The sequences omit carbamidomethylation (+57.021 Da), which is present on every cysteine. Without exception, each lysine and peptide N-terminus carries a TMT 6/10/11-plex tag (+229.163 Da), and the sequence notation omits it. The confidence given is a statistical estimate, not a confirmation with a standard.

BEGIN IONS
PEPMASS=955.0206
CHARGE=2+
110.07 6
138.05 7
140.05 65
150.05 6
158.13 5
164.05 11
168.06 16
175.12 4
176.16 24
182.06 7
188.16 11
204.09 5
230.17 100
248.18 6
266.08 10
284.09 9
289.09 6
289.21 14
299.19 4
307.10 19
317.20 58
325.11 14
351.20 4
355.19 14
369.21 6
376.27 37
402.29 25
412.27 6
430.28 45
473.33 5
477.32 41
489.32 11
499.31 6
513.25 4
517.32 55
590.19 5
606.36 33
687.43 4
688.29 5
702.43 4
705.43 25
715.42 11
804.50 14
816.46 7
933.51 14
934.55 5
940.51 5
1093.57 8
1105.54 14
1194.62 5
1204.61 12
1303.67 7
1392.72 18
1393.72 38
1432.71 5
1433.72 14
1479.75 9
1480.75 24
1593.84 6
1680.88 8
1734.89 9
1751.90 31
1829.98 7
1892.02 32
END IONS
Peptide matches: {"SISPTTCEVVETK": "99%"}
Modified residues: only the fixed ones
Formula: C76[13C]8H143N17[15N]2O28S
Calculated monoisotopic mass: 1908.0280 Da
Precursor error: -0.7 ppm
Backbone bonds with an ion: 10 of 12
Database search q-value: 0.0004
From protein: EGF-like domain-containing protein (NEMVEDRAFT_v1g213913, A7SKZ9)
Residues the ladder does not order: P4-T5, C7-E8
Peak identities: 230.17: cleaved tag; 317.20: b1; 517.32: b3; 430.28: b2; 477.32: y2; 376.27: y1; 606.36: y3; 402.29: a2; 705.43: y4; 1392.72: y10; 1105.54: b8; 289.21: a1; 804.50: y5; 1204.61: b9; 715.42: b5; 489.32: a3; 1479.75: y11; 1093.57: y7; 1303.67: b10; 816.46: b6; 499.31: b3-H2O; 412.27: b2-H2O; 1194.62: y8; 688.29: PTTCEV internal; 1432.71: b11; 687.43: y4-H2O

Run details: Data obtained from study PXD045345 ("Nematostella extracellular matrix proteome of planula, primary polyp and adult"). Origin (species): Nematostella vectensis. Sample details: material: decellularized mesoglea (extracellular matrix). Protein digestion was performed with trypsin. Instrument used: Q Exactive.